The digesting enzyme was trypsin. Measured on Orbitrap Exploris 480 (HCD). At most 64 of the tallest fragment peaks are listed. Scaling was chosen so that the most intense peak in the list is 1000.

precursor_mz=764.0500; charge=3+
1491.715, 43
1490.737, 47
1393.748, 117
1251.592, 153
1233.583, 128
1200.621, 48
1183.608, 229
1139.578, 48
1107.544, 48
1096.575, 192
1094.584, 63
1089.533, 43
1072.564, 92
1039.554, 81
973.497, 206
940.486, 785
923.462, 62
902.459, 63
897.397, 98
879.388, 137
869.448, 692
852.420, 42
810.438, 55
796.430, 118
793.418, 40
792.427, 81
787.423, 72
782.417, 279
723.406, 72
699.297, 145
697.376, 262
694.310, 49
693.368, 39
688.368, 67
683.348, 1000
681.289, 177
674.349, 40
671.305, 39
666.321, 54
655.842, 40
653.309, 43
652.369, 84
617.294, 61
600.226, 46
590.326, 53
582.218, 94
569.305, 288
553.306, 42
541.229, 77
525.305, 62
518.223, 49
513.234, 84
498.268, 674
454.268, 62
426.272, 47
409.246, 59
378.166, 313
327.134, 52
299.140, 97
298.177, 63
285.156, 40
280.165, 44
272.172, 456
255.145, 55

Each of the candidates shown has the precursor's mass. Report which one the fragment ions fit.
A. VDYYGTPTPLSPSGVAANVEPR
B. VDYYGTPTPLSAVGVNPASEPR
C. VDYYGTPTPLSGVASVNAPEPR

Candidate C: VDYYGTPTPLSGVASVNAPEPR.

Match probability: 99%
Fragment annotation: 255.15 -> y2-NH3+, 272.17 -> y2+, 280.17 -> int PLS-H2O, 285.16 -> y5++, 298.18 -> int PLS, 299.14 -> int YY-CO, 327.13 -> int YY, 378.17 -> b3+, 409.25 -> int PTPL, 454.27 -> int PLSGV, 498.27 -> y4+, 513.23 -> a4+, 525.31 -> int PLSGVA, 541.23 -> b4+, 569.31 -> y5+, 666.32 -> y6-NH3+, 671.31 -> a6+, 681.29 -> b6-H2O+, 683.35 -> y6+, 688.37 -> y14-H2O++, 697.38 -> y14++, 699.30 -> b6+, 782.42 -> y7+, 787.42 -> y16-H2O++, 796.43 -> y16++, 852.42 -> y8-NH3+, 869.45 -> y8+, 879.39 -> b8-H2O+, 897.40 -> b8+, 923.46 -> y9-NH3+, 940.49 -> y9+, 1039.55 -> y10+, 1089.53 -> b10-H2O+, 1096.58 -> y11+, 1107.54 -> b10+, 1183.61 -> y12+, 1233.58 -> b12-H2O+, 1251.59 -> b12+, 1393.75 -> y14+
Likely co-fragmented peptide: LSQQVADLEADLAR [z=2] - 674.35 -> y6+, 902.46 -> y8+, 973.50 -> y9+, 1072.56 -> y10+, 1200.62 -> y11+